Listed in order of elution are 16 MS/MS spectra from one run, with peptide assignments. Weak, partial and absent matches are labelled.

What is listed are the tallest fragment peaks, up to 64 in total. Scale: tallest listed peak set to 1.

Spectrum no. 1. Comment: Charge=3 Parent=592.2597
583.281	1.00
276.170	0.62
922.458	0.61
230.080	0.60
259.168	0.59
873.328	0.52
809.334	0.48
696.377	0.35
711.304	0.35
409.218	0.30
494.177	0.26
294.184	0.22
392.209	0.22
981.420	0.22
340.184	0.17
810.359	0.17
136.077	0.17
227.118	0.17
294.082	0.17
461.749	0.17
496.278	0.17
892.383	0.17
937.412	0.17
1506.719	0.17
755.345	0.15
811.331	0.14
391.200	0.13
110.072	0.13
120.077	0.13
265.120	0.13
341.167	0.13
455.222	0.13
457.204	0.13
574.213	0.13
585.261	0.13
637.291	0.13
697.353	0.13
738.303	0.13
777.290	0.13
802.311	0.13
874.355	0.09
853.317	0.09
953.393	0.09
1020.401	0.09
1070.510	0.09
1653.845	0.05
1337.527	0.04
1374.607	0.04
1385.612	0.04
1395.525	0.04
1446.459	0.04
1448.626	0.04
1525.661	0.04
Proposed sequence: TS[Phospho]PSREDPELSSFSR (prob. 0.70) or T[Phospho]SPSREDPELSSFSR (prob. 0.15) or TSPS[Phospho]REDPELSSFSR (prob. 0.05)
The doubt is over which residue is modified.
Fragment ions, assuming the first: 409.218 is y3, 583.281 is y5, 696.377 is y6, 922.458 is y8, 1506.719 is y13, 853.317 is b7, 755.345 is b7-H3PO4, 981.420 is b9-H3PO4, 340.184 is internal PEL, 585.261 is internal PSRED

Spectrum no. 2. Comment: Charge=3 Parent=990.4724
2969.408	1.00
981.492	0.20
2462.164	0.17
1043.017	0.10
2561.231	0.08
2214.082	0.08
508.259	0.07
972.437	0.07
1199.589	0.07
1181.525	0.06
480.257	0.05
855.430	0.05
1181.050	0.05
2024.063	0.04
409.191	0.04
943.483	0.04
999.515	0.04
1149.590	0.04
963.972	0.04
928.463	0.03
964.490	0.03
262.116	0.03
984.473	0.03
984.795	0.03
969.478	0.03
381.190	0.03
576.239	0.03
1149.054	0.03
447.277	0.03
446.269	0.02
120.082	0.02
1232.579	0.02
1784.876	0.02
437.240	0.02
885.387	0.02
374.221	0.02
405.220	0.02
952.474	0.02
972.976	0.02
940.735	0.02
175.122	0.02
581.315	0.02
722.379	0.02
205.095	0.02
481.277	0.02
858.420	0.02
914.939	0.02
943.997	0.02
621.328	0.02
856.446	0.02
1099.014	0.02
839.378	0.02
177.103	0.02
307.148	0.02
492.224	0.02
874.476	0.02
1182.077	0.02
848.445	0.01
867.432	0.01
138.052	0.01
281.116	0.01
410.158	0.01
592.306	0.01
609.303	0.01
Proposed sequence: GFGFVTM[Oxidation]ESAAAANAAIENLDGAELDGRR (prob. 0.90)
Fragment ions: 175.122 is y1, 1784.876 is y17, 928.463 is y18++, 963.972 is y19++, 999.515 is y20++, 1043.017 is y21++, 2214.082 is y22, 1181.050 is y23++, 2462.164 is y24, 2561.231 is y25, 205.095 is b2, 262.116 is b3, 409.191 is b4, 508.259 is b5, 609.303 is b6, 885.387 is b8, 855.430 is y8-H2O, 1099.014 is y22-NH3++, 1149.054 is y23-CH4SO++, 177.103 is a2, 381.190 is a4, 984.473 is parent-H2O+++, 984.795 is parent-NH3+++, 2969.408 is parent, 120.082 is Imm-F

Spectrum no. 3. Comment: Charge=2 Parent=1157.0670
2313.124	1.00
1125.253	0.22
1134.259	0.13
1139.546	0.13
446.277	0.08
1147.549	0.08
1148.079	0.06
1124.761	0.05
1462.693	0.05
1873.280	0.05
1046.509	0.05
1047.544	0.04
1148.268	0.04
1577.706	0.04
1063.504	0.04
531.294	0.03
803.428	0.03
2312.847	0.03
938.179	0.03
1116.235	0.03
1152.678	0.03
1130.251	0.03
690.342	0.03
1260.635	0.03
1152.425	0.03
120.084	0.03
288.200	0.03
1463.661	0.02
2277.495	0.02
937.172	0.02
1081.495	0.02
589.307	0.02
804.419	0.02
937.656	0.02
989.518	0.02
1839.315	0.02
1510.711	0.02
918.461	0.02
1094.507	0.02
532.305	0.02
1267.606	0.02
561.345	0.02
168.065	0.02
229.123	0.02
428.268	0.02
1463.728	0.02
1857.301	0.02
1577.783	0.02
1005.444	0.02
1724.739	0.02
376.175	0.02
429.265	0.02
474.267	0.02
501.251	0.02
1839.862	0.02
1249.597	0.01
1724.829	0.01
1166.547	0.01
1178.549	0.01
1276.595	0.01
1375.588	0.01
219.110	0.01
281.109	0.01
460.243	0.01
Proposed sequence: LLGASFFDSDLTGADLTDADLR (prob. 0.99)
Fragment ions: 288.200 is y2, 474.267 is y4, 690.342 is y6, 803.428 is y7, 918.461 is y8, 1046.509 is y10, 1147.549 is y11, 1260.635 is y12, 1462.693 is y14, 1577.706 is y15, 1267.606 is b12, 1510.711 is b15, 1724.829 is b17, 1839.862 is b18, 1249.597 is b12-H2O, 1148.079 is parent-H2O++, 2313.124 is parent, 120.084 is Imm-F

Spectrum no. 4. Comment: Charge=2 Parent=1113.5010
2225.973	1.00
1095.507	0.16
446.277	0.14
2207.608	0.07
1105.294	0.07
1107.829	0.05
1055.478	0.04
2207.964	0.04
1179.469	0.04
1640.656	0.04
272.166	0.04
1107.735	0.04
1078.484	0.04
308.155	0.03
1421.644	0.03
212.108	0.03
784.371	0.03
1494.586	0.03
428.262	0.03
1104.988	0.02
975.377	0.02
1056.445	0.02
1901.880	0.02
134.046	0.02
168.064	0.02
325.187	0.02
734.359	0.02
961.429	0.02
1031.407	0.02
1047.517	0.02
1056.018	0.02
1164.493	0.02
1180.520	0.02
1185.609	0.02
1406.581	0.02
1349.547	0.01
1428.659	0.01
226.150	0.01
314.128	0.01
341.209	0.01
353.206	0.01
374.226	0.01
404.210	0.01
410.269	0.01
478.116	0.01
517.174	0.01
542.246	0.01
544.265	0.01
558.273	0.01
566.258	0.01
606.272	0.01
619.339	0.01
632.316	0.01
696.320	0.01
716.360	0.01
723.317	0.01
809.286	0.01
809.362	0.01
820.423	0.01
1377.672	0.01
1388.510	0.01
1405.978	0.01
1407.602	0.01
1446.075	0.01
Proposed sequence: NPIGGFFSGGLFGSTSSSSS[Phospho]PR (prob. 0.30) or NPIGGFFSGGLFGSTSSS[Phospho]SSPR (prob. 0.05) or NPIGGFFSGGLFGSTSSSS[Phospho]SPR (prob. 0.05) or NPIGGFFSGGLFGSTSS[Phospho]SSSPR (prob. 0.05)
The doubt is over which residue is modified.
Fragment ions, assuming the first: 975.377 is y9, 1179.469 is y11, 1349.547 is y13, 1406.581 is y14, 325.187 is b3, 1047.517 is b11, 308.155 is b3-NH3, 1104.988 is parent-NH3++, 2225.973 is parent

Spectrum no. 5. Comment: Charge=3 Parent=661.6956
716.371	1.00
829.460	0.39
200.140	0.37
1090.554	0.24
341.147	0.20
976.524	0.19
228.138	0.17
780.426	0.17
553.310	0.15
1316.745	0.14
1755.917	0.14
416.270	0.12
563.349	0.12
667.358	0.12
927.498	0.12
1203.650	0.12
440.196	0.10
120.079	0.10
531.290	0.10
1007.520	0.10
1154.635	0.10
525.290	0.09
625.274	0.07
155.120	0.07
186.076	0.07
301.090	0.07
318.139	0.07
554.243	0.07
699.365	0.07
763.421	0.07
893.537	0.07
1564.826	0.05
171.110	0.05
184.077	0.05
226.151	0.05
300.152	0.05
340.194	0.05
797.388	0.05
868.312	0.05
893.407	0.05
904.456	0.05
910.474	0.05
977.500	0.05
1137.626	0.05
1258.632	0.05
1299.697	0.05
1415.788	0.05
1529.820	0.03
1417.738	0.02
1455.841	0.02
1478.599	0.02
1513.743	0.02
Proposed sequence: NIPENVLINFIGQDQIR (prob. 0.99)
Fragment ions: 416.270 is y3, 531.290 is y4, 716.371 is y6, 829.460 is y7, 976.524 is y8, 1090.554 is y9, 1203.650 is y10, 1316.745 is y11, 1415.788 is y12, 1529.820 is y13, 1755.917 is y15, 228.138 is b2, 780.426 is b7, 1154.635 is b10, 1299.697 is y11-NH3, 200.140 is a2, 341.147 is internal PEN, 120.079 is Imm-F

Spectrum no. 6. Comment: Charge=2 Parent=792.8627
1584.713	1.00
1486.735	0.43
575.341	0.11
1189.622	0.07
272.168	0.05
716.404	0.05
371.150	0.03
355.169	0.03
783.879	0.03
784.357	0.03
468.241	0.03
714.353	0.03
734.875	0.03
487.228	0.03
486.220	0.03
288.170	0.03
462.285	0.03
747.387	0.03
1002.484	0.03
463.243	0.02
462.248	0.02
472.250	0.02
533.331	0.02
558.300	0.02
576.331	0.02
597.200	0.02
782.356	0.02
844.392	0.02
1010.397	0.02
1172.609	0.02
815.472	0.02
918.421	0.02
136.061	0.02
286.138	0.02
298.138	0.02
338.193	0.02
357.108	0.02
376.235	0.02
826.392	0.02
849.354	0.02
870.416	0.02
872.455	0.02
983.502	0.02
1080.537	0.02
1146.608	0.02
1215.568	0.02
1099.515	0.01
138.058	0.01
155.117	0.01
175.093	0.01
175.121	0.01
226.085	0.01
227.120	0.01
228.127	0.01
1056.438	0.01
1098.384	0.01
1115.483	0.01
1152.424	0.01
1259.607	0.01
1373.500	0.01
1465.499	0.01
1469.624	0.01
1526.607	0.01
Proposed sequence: S[Phospho]IDGLSANGDFRPR (prob. 0.90)
Fragment ions: 175.121 is y1, 272.168 is y2, 575.341 is y4, 747.387 is y6, 1189.622 is y11, 1010.397 is b10, 844.392 is y7-NH3, 1002.484 is y9-NH3, 298.138 is b3-H3PO4, 468.241 is b5-H3PO4, 1215.568 is b12-H3PO4, 784.357 is parent-NH3++

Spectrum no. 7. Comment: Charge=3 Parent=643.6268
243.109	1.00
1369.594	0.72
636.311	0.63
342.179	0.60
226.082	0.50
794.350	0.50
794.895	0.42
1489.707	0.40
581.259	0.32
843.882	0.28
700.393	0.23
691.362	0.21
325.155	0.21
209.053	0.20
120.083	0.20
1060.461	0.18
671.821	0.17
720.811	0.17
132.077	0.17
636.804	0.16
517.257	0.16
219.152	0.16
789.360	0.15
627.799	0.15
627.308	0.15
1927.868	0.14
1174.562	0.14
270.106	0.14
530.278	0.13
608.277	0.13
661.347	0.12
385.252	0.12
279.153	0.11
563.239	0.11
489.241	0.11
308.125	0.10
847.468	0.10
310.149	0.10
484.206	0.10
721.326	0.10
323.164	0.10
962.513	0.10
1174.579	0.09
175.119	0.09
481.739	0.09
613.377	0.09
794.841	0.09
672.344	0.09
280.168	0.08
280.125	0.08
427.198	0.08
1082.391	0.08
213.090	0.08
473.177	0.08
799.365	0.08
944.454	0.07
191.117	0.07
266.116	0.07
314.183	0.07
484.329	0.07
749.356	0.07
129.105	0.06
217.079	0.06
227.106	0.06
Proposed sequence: NQVFAPPDGVDGSS[Phospho]FRR (prob. 0.55) or NQVFAPPDGVDGS[Phospho]SFRR (prob. 0.40)
The doubt is over which residue is modified.
Fragment ions, assuming the first: 175.119 is y1, 1060.461 is y9, 1369.594 is y12, 720.811 is y13++, 794.350 is y14++, 843.882 is y15++, 243.109 is b2, 342.179 is b3, 489.241 is b4, 691.362 is y6-H3PO4, 481.739 is y9-H3PO4++, 1174.562 is y11-H3PO4, 636.311 is y12-H3PO4++, 671.821 is y13-H3PO4++, 1489.707 is y14-H3PO4, 794.895 is y15-H3PO4++, 226.082 is b2-NH3, 325.155 is b3-NH3, 314.183 is a3, 270.106 is internal PDG, 484.206 is internal PDGVD, 581.259 is internal PPDGVD, 120.083 is Imm-F

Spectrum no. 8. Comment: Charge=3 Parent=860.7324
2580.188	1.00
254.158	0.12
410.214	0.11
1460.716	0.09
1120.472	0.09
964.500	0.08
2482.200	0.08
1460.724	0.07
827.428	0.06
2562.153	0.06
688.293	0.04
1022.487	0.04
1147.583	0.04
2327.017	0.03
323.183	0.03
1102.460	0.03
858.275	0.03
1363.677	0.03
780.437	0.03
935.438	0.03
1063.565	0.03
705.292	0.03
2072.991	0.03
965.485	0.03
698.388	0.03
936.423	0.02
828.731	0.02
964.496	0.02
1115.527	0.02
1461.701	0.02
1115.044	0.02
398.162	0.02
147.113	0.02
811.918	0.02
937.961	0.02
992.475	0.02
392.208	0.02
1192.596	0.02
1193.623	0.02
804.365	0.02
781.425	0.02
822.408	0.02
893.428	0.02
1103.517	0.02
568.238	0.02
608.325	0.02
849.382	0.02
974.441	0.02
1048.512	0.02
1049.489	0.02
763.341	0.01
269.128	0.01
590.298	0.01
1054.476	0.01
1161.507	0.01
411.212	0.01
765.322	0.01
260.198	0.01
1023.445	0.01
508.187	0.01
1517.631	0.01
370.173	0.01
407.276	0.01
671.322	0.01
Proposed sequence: RPSS[Phospho]PTPTSEPGNEVHEYQFLK (prob. 0.65) or RPS[Phospho]SPTPTSEPGNEVHEYQFLK (prob. 0.30)
The doubt is over which residue is modified.
Fragment ions, assuming the first: 147.113 is y1, 260.198 is y2, 698.388 is y5, 827.428 is y6, 964.496 is y7, 1063.565 is y8, 1192.596 is y9, 1363.677 is y11, 1460.716 is y12, 937.961 is y16++, 2072.991 is y18, 2327.017 is y20, 254.158 is b2, 508.187 is b4, 1120.472 is b10, 1517.631 is b14, 1023.445 is b18++, 1115.044 is y20-H3PO4++, 323.183 is b3-H2O, 410.214 is b4-H3PO4, 608.325 is b6-H3PO4, 688.293 is b6-H2O, 1022.487 is b10-H3PO4, 1102.460 is b10-H2O, 974.441 is b18-H3PO4++, 2580.188 is parent, 568.238 is internal EYQF

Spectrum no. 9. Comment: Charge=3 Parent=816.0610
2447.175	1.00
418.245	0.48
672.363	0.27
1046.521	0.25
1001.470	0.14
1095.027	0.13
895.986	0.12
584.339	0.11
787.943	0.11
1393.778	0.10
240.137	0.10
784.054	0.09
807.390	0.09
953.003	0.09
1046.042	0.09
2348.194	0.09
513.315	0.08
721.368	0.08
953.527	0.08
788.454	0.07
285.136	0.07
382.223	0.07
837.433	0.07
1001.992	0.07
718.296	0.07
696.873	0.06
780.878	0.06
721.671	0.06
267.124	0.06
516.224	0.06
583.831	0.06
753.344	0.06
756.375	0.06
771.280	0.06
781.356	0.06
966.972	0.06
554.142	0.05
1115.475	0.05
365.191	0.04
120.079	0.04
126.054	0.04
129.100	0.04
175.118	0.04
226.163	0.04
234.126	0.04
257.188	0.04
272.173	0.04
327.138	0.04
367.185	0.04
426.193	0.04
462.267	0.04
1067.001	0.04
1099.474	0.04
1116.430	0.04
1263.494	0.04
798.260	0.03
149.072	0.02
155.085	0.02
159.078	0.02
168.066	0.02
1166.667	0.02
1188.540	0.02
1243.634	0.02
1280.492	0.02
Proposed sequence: GTVGEDSQLS[Phospho]PEPQRIPEITGR (prob. 0.90)
Fragment ions: 175.118 is y1, 672.363 is y6, 1166.667 is y10, 583.831 is y10++, 696.873 is y12++, 1001.992 is y17++, 1095.027 is y19++, 159.078 is b2, 1280.492 is b12, 462.267 is y8-H2O++, 787.943 is y14-H3PO4++, 953.003 is y17-H3PO4++, 1046.042 is y19-H3PO4++, 240.137 is b3-H2O, 426.193 is b5-H2O, 1263.494 is b12-NH3

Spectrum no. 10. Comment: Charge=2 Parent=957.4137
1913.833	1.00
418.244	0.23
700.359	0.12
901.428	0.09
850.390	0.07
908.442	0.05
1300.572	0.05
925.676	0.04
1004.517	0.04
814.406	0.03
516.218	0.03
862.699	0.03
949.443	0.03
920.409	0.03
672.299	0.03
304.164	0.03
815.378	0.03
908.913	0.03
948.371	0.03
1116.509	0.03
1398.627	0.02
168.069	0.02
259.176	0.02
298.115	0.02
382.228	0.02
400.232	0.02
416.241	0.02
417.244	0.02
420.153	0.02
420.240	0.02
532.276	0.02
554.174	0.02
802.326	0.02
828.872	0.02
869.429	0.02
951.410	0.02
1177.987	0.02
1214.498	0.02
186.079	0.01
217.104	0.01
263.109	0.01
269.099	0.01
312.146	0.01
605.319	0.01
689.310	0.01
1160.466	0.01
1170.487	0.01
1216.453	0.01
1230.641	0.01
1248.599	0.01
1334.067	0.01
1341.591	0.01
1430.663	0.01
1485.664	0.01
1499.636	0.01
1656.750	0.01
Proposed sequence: LSVDGNM[Oxidation]S[Phospho]ISNPADLER (prob. 0.55) or LS[Phospho]VDGNM[Oxidation]SISNPADLER (prob. 0.30)
The doubt is over which residue is modified.
Fragment ions, assuming the first: 304.164 is y2, 417.244 is y3, 532.276 is y4, 700.359 is y6, 814.406 is y7, 901.428 is y8, 1499.636 is y13, 1214.498 is b11, 802.326 is b8-H3PO4, 1116.509 is b11-H3PO4, 908.442 is parent-H3PO4++, 1913.833 is parent

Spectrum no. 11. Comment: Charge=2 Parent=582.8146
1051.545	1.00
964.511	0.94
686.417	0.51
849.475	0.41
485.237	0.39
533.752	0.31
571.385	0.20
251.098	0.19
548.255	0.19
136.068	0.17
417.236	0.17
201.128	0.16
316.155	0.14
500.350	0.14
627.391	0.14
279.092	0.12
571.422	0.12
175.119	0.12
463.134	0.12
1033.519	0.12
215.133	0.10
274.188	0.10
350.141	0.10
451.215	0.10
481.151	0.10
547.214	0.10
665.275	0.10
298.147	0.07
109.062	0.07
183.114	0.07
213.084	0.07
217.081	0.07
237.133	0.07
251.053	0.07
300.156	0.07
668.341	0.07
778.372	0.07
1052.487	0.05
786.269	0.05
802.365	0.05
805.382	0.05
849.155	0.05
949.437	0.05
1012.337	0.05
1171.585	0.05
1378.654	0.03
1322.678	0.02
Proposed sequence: ISDYDALIVR (prob. 0.99)
Fragment ions: 175.119 is y1, 274.188 is y2, 500.350 is y4, 571.385 is y5, 686.417 is y6, 849.475 is y7, 964.511 is y8, 1051.545 is y9, 316.155 is b3, 665.275 is b6, 778.372 is b7, 1033.519 is y9-H2O, 183.114 is b2-H2O, 300.156 is internal DAL

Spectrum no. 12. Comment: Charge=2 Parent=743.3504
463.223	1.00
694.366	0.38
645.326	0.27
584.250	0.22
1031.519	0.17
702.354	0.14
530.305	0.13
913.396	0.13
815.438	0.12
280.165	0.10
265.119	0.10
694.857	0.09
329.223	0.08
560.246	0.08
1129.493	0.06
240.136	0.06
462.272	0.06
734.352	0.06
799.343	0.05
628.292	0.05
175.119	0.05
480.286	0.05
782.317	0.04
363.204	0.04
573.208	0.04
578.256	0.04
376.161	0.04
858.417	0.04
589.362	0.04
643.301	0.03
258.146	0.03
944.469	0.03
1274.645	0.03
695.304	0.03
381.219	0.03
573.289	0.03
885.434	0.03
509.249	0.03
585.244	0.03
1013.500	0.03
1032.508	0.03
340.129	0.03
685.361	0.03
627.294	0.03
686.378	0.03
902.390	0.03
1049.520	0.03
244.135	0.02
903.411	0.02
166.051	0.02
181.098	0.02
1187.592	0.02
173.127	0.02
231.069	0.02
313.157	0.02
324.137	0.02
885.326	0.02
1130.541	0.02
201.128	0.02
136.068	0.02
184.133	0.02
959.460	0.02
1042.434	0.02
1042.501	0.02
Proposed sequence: LSGVSELGDTGRS[Phospho]K (prob. 0.90) or LSGVSELGDT[Phospho]GRSK (prob. 0.10)
The doubt is over which residue is modified.
Fragment ions, assuming the first: 628.292 is y5, 913.396 is y8, 1129.493 is y10, 643.301 is y12++, 258.146 is b3, 573.289 is b6, 686.378 is b7, 858.417 is b9, 959.460 is b10, 530.305 is y5-H3PO4, 645.326 is y6-H3PO4, 702.354 is y7-H3PO4, 782.317 is y7-H2O, 815.438 is y8-H3PO4, 944.469 is y9-H3PO4, 1031.519 is y10-H3PO4, 1187.592 is y12-H3PO4, 1274.645 is y13-H3PO4, 240.136 is b3-H2O, 173.127 is a2, 694.366 is parent-H3PO4++, 734.352 is parent-H2O++

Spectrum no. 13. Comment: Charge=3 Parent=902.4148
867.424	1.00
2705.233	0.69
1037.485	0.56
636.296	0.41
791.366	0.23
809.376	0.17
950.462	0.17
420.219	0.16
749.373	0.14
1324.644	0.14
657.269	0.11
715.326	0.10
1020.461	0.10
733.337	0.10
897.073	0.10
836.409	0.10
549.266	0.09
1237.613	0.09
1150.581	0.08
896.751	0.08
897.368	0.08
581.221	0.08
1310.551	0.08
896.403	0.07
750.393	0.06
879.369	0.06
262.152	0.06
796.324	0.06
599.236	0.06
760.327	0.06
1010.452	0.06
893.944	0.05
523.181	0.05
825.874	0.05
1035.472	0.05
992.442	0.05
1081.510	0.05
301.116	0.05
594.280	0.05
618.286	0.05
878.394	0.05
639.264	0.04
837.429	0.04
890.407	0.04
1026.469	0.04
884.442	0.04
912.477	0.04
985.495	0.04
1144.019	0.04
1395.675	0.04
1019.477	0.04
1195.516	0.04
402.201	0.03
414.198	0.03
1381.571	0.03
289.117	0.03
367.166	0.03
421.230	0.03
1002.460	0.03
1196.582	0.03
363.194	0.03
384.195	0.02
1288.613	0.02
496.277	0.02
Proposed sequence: KASNIS[Phospho]DTIANDASSLSNSISEGTSR (prob. 0.55) or KAS[Phospho]NISDTIANDASSLSNSISEGTSR (prob. 0.40)
The doubt is over which residue is modified.
Fragment ions, assuming the first: 262.152 is y2, 363.194 is y3, 420.219 is y4, 549.266 is y5, 636.296 is y6, 749.373 is y7, 836.409 is y8, 950.462 is y9, 1037.485 is y10, 1150.581 is y11, 1237.613 is y12, 1324.644 is y13, 1395.675 is y14, 796.324 is b7, 897.368 is b8, 1010.452 is b9, 1081.510 is b10, 1195.516 is b11, 1310.551 is b12, 878.394 is b17++, 1035.472 is b20++, 618.286 is y6-H2O, 1019.477 is y10-H2O, 1020.461 is y10-NH3, 1144.019 is y22-H2O++, 879.369 is b8-H2O, 912.477 is b9-H3PO4, 992.442 is b9-H2O, 825.874 is b16-H2O++, 1026.469 is b20-H2O++, 896.403 is parent-H2O+++, 896.751 is parent-NH3+++, 2705.233 is parent, 301.116 is internal AND, 402.201 is internal SLSN, 414.198 is internal IAND

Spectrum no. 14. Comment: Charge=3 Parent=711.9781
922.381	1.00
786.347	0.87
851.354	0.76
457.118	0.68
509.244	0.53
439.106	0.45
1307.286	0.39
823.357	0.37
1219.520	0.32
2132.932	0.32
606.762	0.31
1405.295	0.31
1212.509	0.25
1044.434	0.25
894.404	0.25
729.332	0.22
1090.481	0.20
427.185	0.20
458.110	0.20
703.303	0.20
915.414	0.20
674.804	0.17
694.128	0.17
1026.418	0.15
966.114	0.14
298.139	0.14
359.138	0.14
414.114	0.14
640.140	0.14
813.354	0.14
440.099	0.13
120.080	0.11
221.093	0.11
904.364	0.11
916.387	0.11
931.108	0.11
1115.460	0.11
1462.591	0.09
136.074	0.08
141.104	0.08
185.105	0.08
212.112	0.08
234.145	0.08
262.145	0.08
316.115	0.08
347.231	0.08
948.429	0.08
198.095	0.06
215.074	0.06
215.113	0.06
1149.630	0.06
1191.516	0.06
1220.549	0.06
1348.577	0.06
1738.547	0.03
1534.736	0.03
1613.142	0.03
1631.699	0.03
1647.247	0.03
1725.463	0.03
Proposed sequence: SRYGEEEAPAEEGGYGGYGR (prob. 0.90)
Fragment ions: 509.244 is y5, 729.332 is y7, 786.347 is y8, 915.414 is y9, 1044.434 is y10, 1115.460 is y11, 1212.509 is y12, 606.762 is y12++, 851.354 is b7, 922.381 is b8, 1090.481 is b10, 1219.520 is b11, 1348.577 is b12, 703.303 is b13++, 1462.591 is b14, 813.354 is b15++, 215.113 is y2-NH3, 1026.418 is y10-H2O, 904.364 is b8-H2O, 823.357 is a7, 1191.516 is a11, 221.093 is internal YG, 298.139 is internal EAP, 316.115 is internal GEE, 136.074 is Imm-Y

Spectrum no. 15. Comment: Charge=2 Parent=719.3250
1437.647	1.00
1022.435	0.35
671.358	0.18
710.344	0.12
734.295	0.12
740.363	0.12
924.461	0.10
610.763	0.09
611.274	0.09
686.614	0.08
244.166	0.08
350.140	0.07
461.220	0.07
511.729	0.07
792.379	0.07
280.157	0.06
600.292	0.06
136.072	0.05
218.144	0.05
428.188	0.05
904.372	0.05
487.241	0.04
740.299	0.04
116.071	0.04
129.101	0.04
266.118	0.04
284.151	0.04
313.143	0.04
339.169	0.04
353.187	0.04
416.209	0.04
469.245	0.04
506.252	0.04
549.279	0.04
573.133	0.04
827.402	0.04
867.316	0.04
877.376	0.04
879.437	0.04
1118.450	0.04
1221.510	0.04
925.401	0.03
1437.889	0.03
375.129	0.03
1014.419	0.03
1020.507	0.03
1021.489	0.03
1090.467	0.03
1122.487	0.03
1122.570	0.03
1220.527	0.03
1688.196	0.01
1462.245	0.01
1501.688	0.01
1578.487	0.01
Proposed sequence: LSTNPSS[Phospho]PLC[Carbamidomethyl]GPK (prob. 0.75) or LSTNPS[Phospho]SPLC[Carbamidomethyl]GPK (prob. 0.20)
The doubt is over which residue is modified.
Fragment ions, assuming the first: 244.166 is y2, 461.220 is y4, 671.358 is y6, 925.401 is y8, 1022.435 is y9, 511.729 is y9++, 416.209 is b4, 600.292 is b6, 740.363 is y7-H3PO4, 827.402 is y8-H3PO4, 924.461 is y9-H3PO4, 1118.450 is y10-H2O, 610.763 is y11-NH3++, 1437.647 is parent

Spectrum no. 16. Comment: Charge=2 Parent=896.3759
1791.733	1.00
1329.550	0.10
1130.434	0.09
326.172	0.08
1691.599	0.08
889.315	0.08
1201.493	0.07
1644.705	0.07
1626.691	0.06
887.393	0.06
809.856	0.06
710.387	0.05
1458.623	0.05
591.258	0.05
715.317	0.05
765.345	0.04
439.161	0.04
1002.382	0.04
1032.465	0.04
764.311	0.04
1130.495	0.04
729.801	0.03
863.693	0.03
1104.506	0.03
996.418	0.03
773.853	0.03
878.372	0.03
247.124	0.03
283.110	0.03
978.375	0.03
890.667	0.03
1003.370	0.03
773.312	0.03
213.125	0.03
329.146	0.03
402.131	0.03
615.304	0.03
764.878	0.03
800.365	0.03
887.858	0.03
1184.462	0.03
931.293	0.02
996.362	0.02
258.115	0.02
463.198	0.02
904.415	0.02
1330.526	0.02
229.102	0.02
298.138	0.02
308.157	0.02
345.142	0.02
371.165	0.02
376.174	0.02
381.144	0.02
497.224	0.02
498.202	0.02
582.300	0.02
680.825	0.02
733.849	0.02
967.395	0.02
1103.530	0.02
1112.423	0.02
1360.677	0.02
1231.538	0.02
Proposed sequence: S[Phospho]PHPSTSDLQAQESVE (prob. 0.35) or SPHPS[Phospho]TSDLQAQESVE (prob. 0.30) or SPHPSTS[Phospho]DLQAQESVE (prob. 0.20) or SPHPST[Phospho]SDLQAQESVE (prob. 0.15)
The doubt is over which residue is modified.
Fragment ions, assuming the first: 247.124 is y2, 463.198 is y4, 591.258 is y5, 889.315 is b8, 1002.382 is b9, 1130.434 is b10, 1201.493 is b11, 1329.550 is b12, 729.801 is b13++, 773.312 is b14++, 1644.705 is b15, 904.415 is b9-H3PO4, 1032.465 is b10-H3PO4, 1112.423 is b10-H2O, 1103.530 is b11-H3PO4, 1184.462 is b11-NH3, 764.311 is b14-H2O++, 1626.691 is b15-H2O, 773.853 is b15-H3PO4++, 887.858 is parent-NH3++, 1791.733 is parent, 329.146 is internal AQE

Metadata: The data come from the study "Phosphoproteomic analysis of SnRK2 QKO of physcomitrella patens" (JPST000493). Phosphopeptide analysis by LC-MS/MS on a TripleTOF 5600; identification with Mascot and label-free quantification with Skyline. Sample details: organism: Physcomitrella patens. Proteolysis: trypsin. Measured on TripleTOF 5600.